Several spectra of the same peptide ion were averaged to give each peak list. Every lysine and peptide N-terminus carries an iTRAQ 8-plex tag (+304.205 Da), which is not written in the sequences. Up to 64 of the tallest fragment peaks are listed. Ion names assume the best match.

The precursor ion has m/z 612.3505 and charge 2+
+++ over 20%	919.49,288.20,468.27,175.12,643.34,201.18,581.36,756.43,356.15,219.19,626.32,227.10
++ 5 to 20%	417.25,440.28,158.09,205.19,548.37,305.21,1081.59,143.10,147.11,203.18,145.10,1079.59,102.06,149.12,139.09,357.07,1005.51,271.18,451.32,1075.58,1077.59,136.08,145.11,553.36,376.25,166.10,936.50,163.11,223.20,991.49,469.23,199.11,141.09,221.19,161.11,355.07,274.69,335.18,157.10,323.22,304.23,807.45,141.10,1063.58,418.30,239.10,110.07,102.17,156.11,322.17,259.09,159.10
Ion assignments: imm(E) at 102.06 | imm(Y) at 136.08 | y1-NH3 at 158.09 | y1 at 175.12 | internal-PE-CO at 199.11 | internal-PE at 227.10 | internal-EE at 259.09 | y2-NH3 at 271.18 | y2 at 288.20 | tag ion at 305.21 | y5(2+) at 322.17 | internal-PEE at 356.15 | y3 at 417.25 | a1 at 440.28 | b1 at 468.27 | internal-IPEE at 469.23 | a2 at 553.36 | b2 at 581.36 | y5-NH3 at 626.32 | y5 at 643.34 | y6 at 756.43 | b4 at 807.45 | b5 at 936.50
Call: YIPEELR, probability 99%
Modified residues: only the fixed ones | Chemical formula: C49[13C]7H90N13[15N]O16 | Explained intensity: 53% | Backbone bonds with an ion: 5 of 6 | Protein: Fumarate hydratase class I, aerobic (fumA, P0AC33) | Protein positions: 345-351 | Organism: Escherichia coli | Stretches of unproven order: P3-E4

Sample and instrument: The sample is from Escherichia coli. Note that fragmentation was by HCD.